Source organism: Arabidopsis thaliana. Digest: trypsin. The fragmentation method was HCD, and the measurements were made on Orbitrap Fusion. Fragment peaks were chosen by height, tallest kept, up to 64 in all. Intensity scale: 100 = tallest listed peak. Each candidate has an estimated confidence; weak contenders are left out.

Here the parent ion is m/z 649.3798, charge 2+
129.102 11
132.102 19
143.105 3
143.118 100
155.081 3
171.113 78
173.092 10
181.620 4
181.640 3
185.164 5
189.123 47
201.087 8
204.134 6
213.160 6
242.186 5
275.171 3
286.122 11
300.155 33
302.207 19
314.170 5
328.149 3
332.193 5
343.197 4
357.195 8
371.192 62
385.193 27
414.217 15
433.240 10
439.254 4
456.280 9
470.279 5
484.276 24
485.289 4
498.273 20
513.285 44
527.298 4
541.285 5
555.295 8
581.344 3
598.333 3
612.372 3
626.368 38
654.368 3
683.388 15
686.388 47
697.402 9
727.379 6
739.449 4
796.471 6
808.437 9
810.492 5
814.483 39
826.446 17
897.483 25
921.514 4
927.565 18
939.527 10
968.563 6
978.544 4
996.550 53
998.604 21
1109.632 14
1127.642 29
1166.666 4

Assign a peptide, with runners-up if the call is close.
AVEAIKPGMVLGL
How sure: 0.99

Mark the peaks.
132.102 y1+, 143.118 a2+, 155.081 internal PG, 171.113 b2+, 173.092 internal EA-CO, 185.164 internal VL-CO, 189.123 y2+, 201.087 internal EA, 213.160 internal VL, 242.186 internal IK, 286.122 internal PGM, 300.155 b3+, 302.207 y3+, 314.170 internal EAI, 343.197 a4+, 371.192 b4+, 414.217 internal KPGM, 456.280 a5+, 484.276 b5+, 498.273 internal PGMVL, 555.295 internal PGMVLG, 612.372 b6+, 686.388 y7+, 814.483 y8+, 897.483 b9+, 927.565 y9+, 968.563 a10+, 978.544 b10-H2O+, 996.550 b10+, 998.604 y10+, 1109.632 b11+, 1127.642 y11+, 1166.666 b12+

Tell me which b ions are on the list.
b2, b3, b4, b5, b6, b9, b10, b11 and b12.

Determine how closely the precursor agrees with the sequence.
Expected m/z 649.3810; deviation -1.9 ppm.

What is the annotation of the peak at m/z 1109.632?
m/z 1109.632 is labelled b11+, which refers to the first 11 residues (AVEAIKPGMVL), charge 1+.

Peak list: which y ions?
y1, y2, y3, y7, y8, y9, y10 and y11.